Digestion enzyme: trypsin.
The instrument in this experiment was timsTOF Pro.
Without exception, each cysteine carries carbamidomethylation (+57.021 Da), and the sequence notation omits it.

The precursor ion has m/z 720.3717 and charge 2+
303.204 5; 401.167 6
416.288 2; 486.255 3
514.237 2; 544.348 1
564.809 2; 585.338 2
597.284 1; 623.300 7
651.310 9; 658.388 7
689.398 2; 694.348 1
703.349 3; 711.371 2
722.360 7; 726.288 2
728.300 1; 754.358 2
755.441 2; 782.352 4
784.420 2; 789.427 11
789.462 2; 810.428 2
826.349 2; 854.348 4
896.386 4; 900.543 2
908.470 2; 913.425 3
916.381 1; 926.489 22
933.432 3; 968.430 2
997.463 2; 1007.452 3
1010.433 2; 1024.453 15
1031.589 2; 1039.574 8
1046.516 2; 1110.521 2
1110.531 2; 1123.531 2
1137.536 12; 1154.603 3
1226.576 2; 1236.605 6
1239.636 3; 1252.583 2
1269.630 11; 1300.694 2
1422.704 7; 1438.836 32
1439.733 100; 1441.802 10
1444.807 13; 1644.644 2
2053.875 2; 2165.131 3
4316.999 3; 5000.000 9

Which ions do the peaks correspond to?
303.204 y3 | 416.288 y4 | 544.348 y5 | 658.388 y6 | 789.427 y7 | 926.489 y8 | 1039.574 y9 | 1154.603 y10 | 1269.630 y11 | 401.167 b4 | 651.310 b6 | 782.352 b7 | 896.386 b8 | 1024.453 b9 | 1137.536 b10 | 1236.605 b11 | 754.358 a7 | 711.371 prec-H2O++ | 1439.733 prec

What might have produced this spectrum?
GIDDIHMNQIVGK
Confidence in the match: near certain
Lower-ranked matches: nothing close

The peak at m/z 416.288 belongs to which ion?
The peak at m/z 416.288 is y4: the last 4 residues (IVGK), charge 1+.

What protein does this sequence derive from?
Uncharacterized protein (EDS130_LOCUS31381, A0A815F7B8, Adineta ricciae), residues 188 to 200; it is shared, with other genes numbering 1.

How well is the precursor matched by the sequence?
+3.5 ppm, based on a calculated m/z of 720.3692.